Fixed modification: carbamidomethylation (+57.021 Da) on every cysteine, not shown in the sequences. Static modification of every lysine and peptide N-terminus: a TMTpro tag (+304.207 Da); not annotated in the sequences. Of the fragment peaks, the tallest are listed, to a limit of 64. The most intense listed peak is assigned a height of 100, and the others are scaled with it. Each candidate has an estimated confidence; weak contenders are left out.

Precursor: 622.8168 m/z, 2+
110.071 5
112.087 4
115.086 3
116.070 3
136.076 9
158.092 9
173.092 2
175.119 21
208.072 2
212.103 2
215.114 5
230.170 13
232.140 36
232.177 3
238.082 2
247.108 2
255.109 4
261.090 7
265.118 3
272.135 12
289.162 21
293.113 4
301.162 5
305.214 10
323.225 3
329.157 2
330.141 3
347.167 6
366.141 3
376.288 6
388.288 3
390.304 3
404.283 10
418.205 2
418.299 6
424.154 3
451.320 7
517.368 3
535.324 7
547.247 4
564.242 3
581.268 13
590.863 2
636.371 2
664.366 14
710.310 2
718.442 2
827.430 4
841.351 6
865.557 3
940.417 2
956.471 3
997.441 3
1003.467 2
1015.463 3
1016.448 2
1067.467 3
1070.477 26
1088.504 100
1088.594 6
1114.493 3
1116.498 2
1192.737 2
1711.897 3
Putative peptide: VMEYENR
ID confidence: 0.99
Competing matches: -
Chemical formula: C47[13C]7H86N12[15N]2O17S
Monoisotopic mass: 1243.6192 Da
Precursor error: -0.1 ppm
Share of listed intensity explained: 35%
Bonds covered: 6 of 6
Precursor neutral mass: 1243.619 Da
Stretches of unproven order: none
Peak annotations: 112.087 imm(R-NH3); 136.076 imm(Y); 158.092 y1-NH3; 175.119 y1; 272.135 y2-NH3; 289.162 y2; 305.214 intact tag; 376.288 a1; 404.283 b1; 418.205 y3; 424.154 int(MEY); 535.324 b2; 564.242 y4-NH3; 581.268 y4; 636.371 a3; 664.366 b3; 710.310 y5; 827.430 b4; 841.351 y6; 956.471 b5

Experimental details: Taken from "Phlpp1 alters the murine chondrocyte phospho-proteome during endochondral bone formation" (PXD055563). Species: Mus musculus. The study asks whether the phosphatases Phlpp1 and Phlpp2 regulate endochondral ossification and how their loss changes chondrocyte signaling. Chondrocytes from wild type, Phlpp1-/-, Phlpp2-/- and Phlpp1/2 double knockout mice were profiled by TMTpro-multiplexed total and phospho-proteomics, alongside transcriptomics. Conditions of this sample: material: chondrocytes; extract: total protein (unenriched); fraction: 07. Protein cleavage by trypsin. MS instrument: Orbitrap Fusion Lumos.